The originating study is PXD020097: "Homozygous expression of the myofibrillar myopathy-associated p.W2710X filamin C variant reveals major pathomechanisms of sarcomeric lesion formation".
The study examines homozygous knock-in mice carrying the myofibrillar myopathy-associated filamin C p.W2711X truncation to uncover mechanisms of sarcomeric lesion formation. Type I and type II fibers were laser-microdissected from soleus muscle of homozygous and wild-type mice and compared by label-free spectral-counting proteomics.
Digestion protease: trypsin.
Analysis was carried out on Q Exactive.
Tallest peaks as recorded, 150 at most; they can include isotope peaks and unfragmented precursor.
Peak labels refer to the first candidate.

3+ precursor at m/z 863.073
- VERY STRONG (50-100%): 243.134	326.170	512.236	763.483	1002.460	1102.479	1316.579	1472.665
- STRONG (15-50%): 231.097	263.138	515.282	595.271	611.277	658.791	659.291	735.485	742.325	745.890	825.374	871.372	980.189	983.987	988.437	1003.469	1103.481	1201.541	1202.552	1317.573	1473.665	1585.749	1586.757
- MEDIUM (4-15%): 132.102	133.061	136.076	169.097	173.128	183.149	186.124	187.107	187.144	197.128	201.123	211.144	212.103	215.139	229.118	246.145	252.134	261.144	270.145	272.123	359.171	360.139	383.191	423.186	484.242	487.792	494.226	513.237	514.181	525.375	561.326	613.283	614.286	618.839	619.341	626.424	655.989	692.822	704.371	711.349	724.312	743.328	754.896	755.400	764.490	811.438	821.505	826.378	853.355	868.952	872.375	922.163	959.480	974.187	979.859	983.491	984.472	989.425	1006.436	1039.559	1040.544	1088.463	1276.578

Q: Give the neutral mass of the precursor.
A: Using (m/z − 1.00728) × 3, the mass is 2586.197 Da.

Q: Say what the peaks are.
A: y_1 +L 132.10, y_2 +E 261.14, y_9 1002.46, b_2 +LS 201.12, b_6 611.28, b_8 +VD 825.37, b_9 +Y 988.44, b_10 +N 1102.48, b_11 +V 1201.54, b_12 +D 1316.58, b_12++ 658.79, b_14 +VG 1472.67, b_15 +I 1585.75, b_19++ 984.47, y_2-H2O 243.13, b_3-H2O 270.15, a_2 173.13, int. DVG 272.12, int. PLD 326.17, int. ETE 360.14, int. PLDG 383.19, int. PLDGE 512.24, int. PLDGET 613.28, immonium Y 136.08, int. PLDGE isotope 513.24, int. PLDGET isotope 614.29, b_12++ isotope 659.29, b_8 isotope 826.38, y_9 isotope 1003.47, b_10 isotope 1103.48, b_11 isotope 1202.55, b_12 isotope 1317.57, b_14 isotope 1473.67, b_15 isotope 1586.76

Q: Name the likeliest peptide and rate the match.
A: LSSGEHVDYNVDVGIPLDGETEEL
Confidence: 99%
Other possibilities: -